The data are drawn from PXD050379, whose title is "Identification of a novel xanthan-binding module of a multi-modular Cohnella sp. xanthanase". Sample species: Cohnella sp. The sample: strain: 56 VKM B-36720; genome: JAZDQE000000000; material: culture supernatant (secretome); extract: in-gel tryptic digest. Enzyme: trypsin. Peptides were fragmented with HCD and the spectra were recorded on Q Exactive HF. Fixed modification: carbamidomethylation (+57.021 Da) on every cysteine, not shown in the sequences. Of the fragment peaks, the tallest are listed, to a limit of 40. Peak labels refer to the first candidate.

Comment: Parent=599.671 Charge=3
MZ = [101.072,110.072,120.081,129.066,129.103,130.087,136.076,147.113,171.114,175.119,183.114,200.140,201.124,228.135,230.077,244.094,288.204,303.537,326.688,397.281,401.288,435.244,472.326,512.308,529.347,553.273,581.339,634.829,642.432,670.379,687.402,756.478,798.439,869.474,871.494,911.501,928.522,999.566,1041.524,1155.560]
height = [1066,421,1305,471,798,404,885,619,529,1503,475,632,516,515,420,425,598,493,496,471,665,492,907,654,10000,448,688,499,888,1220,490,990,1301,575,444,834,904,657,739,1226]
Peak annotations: 175.119 = y1+, 288.204 = y2+, 401.288 = y3+, 472.326 = y4+, 529.347 = y5+, 642.432 = y6+, 756.478 = y7+, 871.494 = y8+, 928.522 = y9+, 999.566 = y10+, 670.379 = b6+, 798.439 = b7+, 869.474 = b8+, 435.244 = b8++, 1041.524 = b10+, 1155.560 = b11+, 634.829 = b12++, 911.501 = y9-NH3+, 326.688 = b6-H2O++, 129.066 = int(AG), 171.114 = int(IG), 200.140 = int(NI-CO), 228.135 = int(NI), 230.077 = int(DN), 244.094 = int(AGD), 101.072 = imm. Q
Possible peptides:
  KLLDQ[Deamidated]AQAGDNIGALLR, probability 90%
Monoisotopic mass: 1795.9792 Da
Share of listed intensity explained: 77%
From protein: Elongation factor Tu (tuf, A0A3D9HUE5)
Protein positions: 267-283
Order not fixed by the main ion series: K1-A6